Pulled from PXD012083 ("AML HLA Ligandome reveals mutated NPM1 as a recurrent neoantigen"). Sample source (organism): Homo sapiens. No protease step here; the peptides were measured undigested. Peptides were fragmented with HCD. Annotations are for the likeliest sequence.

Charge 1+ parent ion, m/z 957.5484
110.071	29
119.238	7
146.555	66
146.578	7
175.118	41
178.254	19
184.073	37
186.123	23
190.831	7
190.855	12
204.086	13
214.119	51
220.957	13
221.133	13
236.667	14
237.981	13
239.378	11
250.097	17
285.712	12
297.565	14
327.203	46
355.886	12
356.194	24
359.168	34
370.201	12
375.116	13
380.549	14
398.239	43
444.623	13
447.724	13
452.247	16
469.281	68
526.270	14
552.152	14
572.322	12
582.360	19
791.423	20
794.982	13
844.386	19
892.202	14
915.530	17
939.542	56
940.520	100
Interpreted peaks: y1 = 175.118, b2 = 214.119, b3 = 327.203, b4 = 398.239, b5 = 469.281, b6 = 582.360, b5-NH3 = 452.247, a2 = 186.123, precursor-H2O = 939.542, precursor-NH3 = 940.520
What it could be:
- NVIAALNSR (99%)
Mass error: +0.8 ppm | Explained intensity: 45% | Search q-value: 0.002